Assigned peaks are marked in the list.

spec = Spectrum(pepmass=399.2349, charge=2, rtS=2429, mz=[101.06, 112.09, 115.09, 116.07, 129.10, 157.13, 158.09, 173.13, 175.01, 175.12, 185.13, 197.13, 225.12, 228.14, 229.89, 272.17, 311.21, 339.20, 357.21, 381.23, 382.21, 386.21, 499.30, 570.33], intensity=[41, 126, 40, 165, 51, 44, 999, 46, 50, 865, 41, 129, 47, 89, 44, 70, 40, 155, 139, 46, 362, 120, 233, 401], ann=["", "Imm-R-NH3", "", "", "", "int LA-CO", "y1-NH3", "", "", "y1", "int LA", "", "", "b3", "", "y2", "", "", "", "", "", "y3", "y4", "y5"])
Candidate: GGLALNPR
Estimated probability: 0.99
Also possible: -
Backbone bonds with an ion: 5 of 7
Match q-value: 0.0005
From protein: UPF0178 protein VC_0881 (VC_0881, Q9KTM1)
Protein positions: 86-93
Residues the ladder does not order: G1-L3

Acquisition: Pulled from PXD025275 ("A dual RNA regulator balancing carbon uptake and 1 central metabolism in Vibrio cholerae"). Sample source (organism): Vibrio cholerae O1 biovar El Tor str. N16961. Co-immunoprecipitation proteomics to identify proteins binding the small protein VcdP in Vibrio cholerae. Wild-type cells carrying an empty vector control or a SPA-tagged VcdP over-expression plasmid were pulled down with anti-FLAG antibody, in three replicates each. Recorded for this sample: material: cell lysate immunoprecipitate; genotype: wild type with SPA-tagged vcdP over-expression plasmid; treatment: anti-FLAG pull-down; medium: LB; time: mid-log phase. The digestion used trypsin. The measurements used Q Exactive Plus as the mass spectrometer and HCD for fragmentation.